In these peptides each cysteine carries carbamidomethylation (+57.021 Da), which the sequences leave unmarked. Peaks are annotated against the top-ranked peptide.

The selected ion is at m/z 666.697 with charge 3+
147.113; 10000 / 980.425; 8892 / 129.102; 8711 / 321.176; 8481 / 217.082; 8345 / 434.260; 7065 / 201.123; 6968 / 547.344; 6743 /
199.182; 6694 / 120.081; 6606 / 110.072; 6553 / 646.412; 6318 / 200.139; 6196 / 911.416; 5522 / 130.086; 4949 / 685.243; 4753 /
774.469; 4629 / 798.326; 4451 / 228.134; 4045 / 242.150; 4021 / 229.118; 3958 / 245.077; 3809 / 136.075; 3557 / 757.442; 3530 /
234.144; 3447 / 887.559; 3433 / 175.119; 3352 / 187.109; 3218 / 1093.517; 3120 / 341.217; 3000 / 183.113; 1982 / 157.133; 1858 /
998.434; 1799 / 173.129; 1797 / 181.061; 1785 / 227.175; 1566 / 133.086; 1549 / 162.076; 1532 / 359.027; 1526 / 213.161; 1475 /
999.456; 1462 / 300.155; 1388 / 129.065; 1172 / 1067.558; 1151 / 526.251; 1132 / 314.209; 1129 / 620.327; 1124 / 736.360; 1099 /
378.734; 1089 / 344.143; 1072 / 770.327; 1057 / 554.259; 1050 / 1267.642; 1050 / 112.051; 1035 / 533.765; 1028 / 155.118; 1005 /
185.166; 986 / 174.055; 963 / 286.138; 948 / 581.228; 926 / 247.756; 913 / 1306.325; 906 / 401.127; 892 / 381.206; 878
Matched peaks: y1 147.113 | y2 234.144 | y3 321.176 | y4 434.260 | y5 547.344 | y6 646.412 | y7 774.469 | y8 887.559 | b2 245.077 | b6 685.243 | b7 798.326 | b8 911.416 | b9 998.434 | y1-H2O 129.102 | y1-NH3 130.086 | y7-NH3 757.442 | y7-H2O++ 378.734 | b4-H2O 401.127 | b9-H2O 980.425 | b10-H2O 1093.517 | a2 217.082 | a7 770.327 | int(LS-CO) 173.129 | int(LS-H2O) 183.113 | int(VL-CO) 185.166 | int(LL-CO) 199.182 | int(QV-CO) 200.139 | int(LS) 201.123 | int(VL) 213.161 | int(LL) 227.175 | int(QV) 228.134 | int(LQ) 242.150 | int(LLS) 314.209 | int(LQV) 341.217 | H immonium 110.072
Best hit: DESSEHLLSILQVLISSK
Assignment confidence: 99%
PTMs: none
Chemical formula: C87H148N22O31
Bond coverage: 13 of 17
Measured neutral mass: 1997.069 Da

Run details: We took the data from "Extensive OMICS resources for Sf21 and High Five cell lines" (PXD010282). The study covers Spodoptera frugiperda and Trichoplusia ni. Recorded for this sample: strain: Sf21; material: cells; extract: tryptic peptides, high pH reversed-phase prefractionated; method: MaxQuant Andromeda peak list, HCD FTMS. The sample was digested using trypsin. Fragment m/z values are singly charged equivalents where a charge could be assigned, and as recorded otherwise.